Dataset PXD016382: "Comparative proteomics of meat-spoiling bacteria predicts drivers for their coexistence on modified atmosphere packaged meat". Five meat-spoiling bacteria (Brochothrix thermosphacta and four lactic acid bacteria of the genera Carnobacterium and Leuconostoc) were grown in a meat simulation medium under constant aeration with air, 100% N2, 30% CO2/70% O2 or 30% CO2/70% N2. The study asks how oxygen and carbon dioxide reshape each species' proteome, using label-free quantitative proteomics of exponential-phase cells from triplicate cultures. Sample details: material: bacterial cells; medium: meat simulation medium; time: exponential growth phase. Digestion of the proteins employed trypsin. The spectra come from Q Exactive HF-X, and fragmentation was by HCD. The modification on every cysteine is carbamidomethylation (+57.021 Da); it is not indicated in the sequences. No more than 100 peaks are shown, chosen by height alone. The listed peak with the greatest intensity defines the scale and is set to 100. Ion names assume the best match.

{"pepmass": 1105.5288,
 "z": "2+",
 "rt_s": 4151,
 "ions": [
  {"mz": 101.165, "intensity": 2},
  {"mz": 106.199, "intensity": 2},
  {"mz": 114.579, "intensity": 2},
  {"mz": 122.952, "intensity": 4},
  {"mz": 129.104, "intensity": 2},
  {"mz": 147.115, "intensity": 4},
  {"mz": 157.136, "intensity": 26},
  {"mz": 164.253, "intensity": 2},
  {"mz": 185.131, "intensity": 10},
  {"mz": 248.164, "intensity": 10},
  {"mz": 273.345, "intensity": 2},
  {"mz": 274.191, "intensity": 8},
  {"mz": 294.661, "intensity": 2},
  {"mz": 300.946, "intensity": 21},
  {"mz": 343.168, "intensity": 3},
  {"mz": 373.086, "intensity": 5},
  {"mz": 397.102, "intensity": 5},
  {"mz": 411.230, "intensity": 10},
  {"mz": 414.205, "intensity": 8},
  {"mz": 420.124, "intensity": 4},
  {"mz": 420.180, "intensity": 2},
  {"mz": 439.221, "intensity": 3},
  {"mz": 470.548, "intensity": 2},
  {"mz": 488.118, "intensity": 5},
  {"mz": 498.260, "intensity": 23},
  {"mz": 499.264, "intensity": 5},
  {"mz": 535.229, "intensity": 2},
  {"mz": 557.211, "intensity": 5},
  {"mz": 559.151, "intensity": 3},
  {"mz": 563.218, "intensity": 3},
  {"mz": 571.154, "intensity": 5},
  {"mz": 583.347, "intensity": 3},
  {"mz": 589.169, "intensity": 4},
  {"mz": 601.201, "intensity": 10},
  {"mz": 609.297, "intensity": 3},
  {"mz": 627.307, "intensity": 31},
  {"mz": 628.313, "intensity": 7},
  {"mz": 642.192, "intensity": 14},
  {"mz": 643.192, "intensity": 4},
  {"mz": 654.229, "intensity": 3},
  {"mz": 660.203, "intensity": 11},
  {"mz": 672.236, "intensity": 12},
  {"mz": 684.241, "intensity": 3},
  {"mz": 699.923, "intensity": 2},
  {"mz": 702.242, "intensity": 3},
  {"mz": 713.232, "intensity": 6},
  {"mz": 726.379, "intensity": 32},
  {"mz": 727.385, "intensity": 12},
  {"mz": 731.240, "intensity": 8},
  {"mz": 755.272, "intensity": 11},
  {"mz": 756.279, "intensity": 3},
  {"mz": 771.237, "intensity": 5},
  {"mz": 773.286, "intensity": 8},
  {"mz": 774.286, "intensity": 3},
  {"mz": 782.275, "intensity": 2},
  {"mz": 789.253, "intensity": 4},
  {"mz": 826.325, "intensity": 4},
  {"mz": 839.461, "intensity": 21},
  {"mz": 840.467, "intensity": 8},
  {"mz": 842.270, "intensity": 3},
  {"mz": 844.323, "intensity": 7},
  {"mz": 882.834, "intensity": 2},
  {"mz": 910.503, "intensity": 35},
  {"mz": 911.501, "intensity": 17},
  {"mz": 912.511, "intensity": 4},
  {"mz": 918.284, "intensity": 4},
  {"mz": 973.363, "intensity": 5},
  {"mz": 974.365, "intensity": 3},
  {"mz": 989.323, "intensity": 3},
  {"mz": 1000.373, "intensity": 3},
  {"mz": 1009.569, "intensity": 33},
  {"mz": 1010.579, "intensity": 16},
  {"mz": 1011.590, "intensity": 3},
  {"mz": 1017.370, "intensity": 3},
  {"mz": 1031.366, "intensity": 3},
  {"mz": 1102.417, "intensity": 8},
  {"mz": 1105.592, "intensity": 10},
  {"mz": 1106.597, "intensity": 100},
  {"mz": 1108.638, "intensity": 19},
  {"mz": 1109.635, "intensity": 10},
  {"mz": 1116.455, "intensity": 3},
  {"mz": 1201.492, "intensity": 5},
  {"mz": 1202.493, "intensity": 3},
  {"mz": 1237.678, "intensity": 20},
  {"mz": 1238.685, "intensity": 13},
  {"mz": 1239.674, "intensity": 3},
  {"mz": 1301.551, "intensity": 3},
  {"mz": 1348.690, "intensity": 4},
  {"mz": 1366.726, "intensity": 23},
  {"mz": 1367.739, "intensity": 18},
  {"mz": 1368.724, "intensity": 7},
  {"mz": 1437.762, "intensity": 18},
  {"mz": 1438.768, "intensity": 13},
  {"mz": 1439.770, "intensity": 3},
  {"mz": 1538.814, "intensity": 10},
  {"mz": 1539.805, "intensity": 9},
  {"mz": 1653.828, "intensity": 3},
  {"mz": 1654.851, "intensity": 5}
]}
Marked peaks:
ion	m/z
y1	147.115
y2	248.164
y3	411.230
y4	498.260
y5	627.307
y6	726.379
y7	839.461
y8	910.503
y9	1009.569
y10	1108.638
y11	1237.678
y12	1366.726
y13	1437.762
y14	1538.814
y15	1653.828
b2	185.131
b5	557.211
b6	672.236
b7	773.286
b8	844.323
b9	973.363
b10	1102.417
b11	1201.492
y1-H2O	129.104
y5-H2O	609.297
b6-H2O	654.229
b7-H2O	755.272
a2	157.136
int N[Ammonia-loss]DC	373.086
int N[Ammonia-loss]DCD	488.118
y4 13C	499.264
y5 13C	628.313
y6 13C	727.385
b7-H2O 13C	756.279
b7 13C	774.286
y7 13C	840.467
y8 13C	911.501
y8 13C2	912.511
b9 13C	974.365
y9 13C	1010.579
y9 13C2	1011.590
y10 13C	1109.635
b11 13C	1202.493
y11 13C	1238.685
y12 13C	1367.739
y13 13C	1438.768
y13 13C2	1439.770
y14 13C	1539.805
Shortlist:
* AIN[Ammonia-loss]DCDTAEEVVALVESYTK | 70%
Observed mass: 2209.043 Da